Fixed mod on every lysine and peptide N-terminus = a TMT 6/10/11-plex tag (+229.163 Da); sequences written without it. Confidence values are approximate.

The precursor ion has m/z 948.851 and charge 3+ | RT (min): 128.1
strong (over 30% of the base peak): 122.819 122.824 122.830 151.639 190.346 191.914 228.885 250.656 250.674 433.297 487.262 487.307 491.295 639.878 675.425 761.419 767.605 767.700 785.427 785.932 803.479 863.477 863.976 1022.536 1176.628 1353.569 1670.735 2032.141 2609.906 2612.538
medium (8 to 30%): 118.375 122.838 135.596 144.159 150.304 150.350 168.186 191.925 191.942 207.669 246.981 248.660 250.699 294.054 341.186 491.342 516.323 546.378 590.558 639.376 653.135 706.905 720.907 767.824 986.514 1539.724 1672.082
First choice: ERPLPEVLNYEVGMNAQELGK, 90%
PTMs: only the fixed ones
Measured neutral mass: 2843.531 Da
Order not fixed by the main ion series: E1-N9, M14-A16, G20-K21
Ion assignments: 433.297 y2; 546.378 y3; 639.376 b9^2; 639.878 b9^2 iso1; 675.425 y4; 720.907 b10^2; 785.427 b11^2; 803.479 y5; 863.477 b13^2; 863.976 b13^2 iso1; 1176.628 y9

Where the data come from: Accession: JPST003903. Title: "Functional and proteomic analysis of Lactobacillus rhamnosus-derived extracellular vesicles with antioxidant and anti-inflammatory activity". The sample derives from Lacticaseibacillus rhamnosus. Recorded for this sample: strain: BS-Pro-8 (KCTC 15876BP); material: bacterial vesicles (extracellular vesicles and cell-derived vesicles, pooled); method: TMT 6-plex, nano-LC C18, Orbitrap Exploris 480; tmt channels: extracellular vesicles and cell-derived vesicles. The sample was digested using trypsin. The method of fragmentation was HCD.